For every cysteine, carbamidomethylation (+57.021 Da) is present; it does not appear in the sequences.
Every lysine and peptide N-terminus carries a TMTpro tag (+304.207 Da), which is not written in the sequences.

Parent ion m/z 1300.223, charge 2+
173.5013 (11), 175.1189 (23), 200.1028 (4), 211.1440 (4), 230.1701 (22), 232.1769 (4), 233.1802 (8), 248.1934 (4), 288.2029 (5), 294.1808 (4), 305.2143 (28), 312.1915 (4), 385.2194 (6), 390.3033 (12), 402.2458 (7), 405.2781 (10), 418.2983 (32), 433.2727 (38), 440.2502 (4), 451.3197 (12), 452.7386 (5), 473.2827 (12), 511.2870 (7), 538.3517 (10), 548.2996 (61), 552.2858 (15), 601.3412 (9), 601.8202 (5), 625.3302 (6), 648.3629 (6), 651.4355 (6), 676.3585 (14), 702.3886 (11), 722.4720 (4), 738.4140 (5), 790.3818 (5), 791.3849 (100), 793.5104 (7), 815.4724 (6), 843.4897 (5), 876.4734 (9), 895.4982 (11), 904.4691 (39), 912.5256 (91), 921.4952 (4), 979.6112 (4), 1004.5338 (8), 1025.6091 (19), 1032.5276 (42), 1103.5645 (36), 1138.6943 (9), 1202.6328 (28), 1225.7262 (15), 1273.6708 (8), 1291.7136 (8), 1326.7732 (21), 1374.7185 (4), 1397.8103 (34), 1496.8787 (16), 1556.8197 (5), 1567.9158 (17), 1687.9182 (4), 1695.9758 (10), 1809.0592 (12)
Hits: {"QDQDIQAVATSLLPLTQANLR": "99%"}
Calculated mass: 2598.4302 Da | Matched intensity: 82% | Bond coverage: 20 of 20 | Order not fixed by the main ion series: none
Annotation: 175.12 y1, 200.10 int QA, 211.14 int LP, 288.20 y2, 294.18 int PLT-18, 305.21 intact tag, 312.19 int PLT, 385.22 y3-17, 402.25 y3, 405.28 a1, 433.27 b1, 440.25 int PLTQ, 473.28 y4, 511.29 int PLTQA, 548.30 b2, 601.34 y5, 625.33 int PLTQAN, 648.36 a3, 676.36 b3, 702.39 y6, 791.38 b4, 815.47 y7, 876.47 a5, 895.50 y8-17, 904.47 b5, 912.53 y8, 1004.53 a6, 1025.61 y9, 1032.53 b6, 1103.56 b7, 1138.69 y10, 1202.63 b8, 1225.73 y11, 1273.67 b9, 1291.71 precursor-17^2+, 1326.77 y12, 1374.72 b10, 1397.81 y13, 1496.88 y14, 1556.82 b12-18, 1567.92 y15, 1687.92 b13, 1695.98 y16, 1809.06 y17

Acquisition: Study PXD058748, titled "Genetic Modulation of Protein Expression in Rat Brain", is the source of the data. Sampled organism(s): Rattus norvegicus. Conditions of this sample: material: whole brain. Cleaved with trypsin. The instrument in this experiment was Orbitrap Fusion; ions were fragmented by HCD.